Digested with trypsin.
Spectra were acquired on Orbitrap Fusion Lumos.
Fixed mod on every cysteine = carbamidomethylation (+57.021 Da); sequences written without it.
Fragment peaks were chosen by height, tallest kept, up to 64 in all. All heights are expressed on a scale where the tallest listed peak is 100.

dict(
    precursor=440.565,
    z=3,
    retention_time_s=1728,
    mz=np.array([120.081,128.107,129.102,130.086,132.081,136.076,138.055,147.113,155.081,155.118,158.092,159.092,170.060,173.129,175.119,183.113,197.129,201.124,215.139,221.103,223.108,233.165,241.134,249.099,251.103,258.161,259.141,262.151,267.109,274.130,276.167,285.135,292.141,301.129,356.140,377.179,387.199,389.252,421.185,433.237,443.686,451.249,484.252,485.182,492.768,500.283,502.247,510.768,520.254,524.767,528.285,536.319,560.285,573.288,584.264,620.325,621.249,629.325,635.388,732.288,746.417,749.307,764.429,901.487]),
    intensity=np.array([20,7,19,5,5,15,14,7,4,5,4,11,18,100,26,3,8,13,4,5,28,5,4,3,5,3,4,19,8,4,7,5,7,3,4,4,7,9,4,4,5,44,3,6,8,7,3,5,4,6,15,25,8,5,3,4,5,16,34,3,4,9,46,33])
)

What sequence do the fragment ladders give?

The precursor m/z of 440.565 at charge 3+ translates to a neutral mass of 1318.673 Da.

y series, C-terminal end first, starting from the mass of water plus a proton (19.018):
y1 175.119: +156.101 = R
y2 276.167: +101.048 = T
y3 389.252: +113.085 = L/I
y4 536.319: +147.067 = F
y5 635.388: +99.069 = V
y6 764.429: +129.041 = E
y7 901.487: +137.058 = H
Taking the last y ion from MH+ leaves 418.19 = a gap of unknown composition

From these steps alone: <gap 418.19>HEVFLTR. I and L are not distinguished.

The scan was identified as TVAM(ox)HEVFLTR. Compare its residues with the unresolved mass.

TVAM(ox) accounts for the 418.19 gap (calc. 418.189).
The whole peptide comes to 1318.670 Da, against 1318.673 measured.

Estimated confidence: 99%
Labelled peaks: 120.08 (immonium F), 158.09 (y1-NH3), 173.13 (a2), 175.12 (y1), 183.11 (b2-H2O), 197.13 (int(LT-H2O)), 201.12 (b2), 215.14 (int(LT)), 249.10 (int(HE-H2O)), 259.14 (y2-NH3), 267.11 (int(HE)), 276.17 (y2), 356.14 (int(AM(ox)H)), 389.25 (y3), 451.25 (y7++), 485.18 (int(AM(ox)HE)), 492.77 (y8-CH4SO++), 524.77 (y8++), 528.29 (y9-CH4SO++), 536.32 (y4), 560.29 (y9++), 573.29 (b10++), 635.39 (y5), 746.42 (y6-H2O), 764.43 (y6), 901.49 (y7)